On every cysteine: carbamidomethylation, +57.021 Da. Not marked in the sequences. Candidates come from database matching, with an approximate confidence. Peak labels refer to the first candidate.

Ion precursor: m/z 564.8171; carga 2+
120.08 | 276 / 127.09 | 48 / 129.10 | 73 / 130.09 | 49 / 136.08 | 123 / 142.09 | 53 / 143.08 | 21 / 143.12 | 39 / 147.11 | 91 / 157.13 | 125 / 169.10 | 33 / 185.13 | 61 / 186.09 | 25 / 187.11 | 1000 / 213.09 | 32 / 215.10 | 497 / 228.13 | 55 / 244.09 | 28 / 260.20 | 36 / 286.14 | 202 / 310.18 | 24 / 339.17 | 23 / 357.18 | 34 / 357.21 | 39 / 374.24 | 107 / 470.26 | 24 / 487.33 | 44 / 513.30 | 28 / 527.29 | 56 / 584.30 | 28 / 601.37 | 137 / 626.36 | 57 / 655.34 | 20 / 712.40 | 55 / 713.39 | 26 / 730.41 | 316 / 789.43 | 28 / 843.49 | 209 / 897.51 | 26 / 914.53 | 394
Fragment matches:
ion	m/z
y1+ +K	147.11
y2+ +L	260.20
y3+ +N	374.24
y4+ +L	487.33
y5+ +N	601.37
y6+ +E	730.41
y7+ +L	843.49
y8+ +A	914.53
b2+ +DV	215.10
b3+ +A	286.14
y1-H2O+	129.10
y1-NH3+	130.09
y3-NH3+	357.21
y6-H2O+	712.40
y6-NH3+	713.39
y8-NH3+	897.51
a2+	187.11
internal AL-CO	157.13
internal AL	185.13
internal NL	228.13
internal EN	244.09
internal LEN-H2O	339.17
internal LEN	357.18
internal LENL	470.26
Best hit: DVALENLNLK, 99%
Mods: none; Precursor mass error: +0.9 ppm; Share of listed intensity explained: 80%; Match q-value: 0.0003; Measured neutral mass: 1127.620 Da; Stretches of unproven order: D1-V2

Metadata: Protein digestion was performed with trypsin. Fragmentation: HCD; instrument: Orbitrap Exploris 480.